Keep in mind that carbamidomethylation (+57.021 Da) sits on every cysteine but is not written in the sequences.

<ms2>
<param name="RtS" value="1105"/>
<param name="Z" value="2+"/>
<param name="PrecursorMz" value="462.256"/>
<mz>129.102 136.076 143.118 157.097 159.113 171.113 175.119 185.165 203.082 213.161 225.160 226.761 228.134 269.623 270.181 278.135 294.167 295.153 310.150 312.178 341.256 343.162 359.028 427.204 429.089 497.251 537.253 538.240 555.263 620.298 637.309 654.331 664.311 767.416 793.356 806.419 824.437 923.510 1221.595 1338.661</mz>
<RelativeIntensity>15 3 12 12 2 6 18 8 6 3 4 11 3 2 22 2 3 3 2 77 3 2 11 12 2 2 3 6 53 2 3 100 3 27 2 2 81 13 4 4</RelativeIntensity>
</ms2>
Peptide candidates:
1. VGIVQDHR 0.99
Monoisotopic mass: 922.4985 Da
Share of listed intensity explained: 89%
Backbone bonds with an ion: 7 of 7
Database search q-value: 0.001
Measured neutral mass: 922.497 Da
Termini: one end was not made by the enzyme
Order not fixed by the main ion series: none
Labelled peaks:
| m/z | ion |
|---|---|
| 175.119 | y1 |
| 312.178 | y2 |
| 427.204 | y3 |
| 555.263 | y4 |
| 278.135 | y4 2+ |
| 654.331 | y5 |
| 767.416 | y6 |
| 824.437 | y7 |
| 157.097 | b2 |
| 270.181 | b3 |
| 294.167 | y2-H2O |
| 295.153 | y2-NH3 |
| 537.253 | y4-H2O |
| 538.240 | y4-NH3 |
| 269.623 | y4-NH3 2+ |
| 637.309 | y5-NH3 |
| 806.419 | y7-H2O |
| 129.102 | a2 |
| 923.510 | p |
| 143.118 | internal-GI-CO |
| 171.113 | internal-GI |
| 185.165 | internal-IV-CO |
| 213.161 | internal-IV |
| 228.134 | internal-VQ |
| 343.162 | internal-VQD |

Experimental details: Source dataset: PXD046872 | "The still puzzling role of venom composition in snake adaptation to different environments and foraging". Sample details: material: venom (pooled per species); extract: in-solution tryptic digest (FASP); setting: wild-caught, Amazon rainforest. The proteins were cleaved with trypsin. Mass spectrometer used: Orbitrap Exploris 480.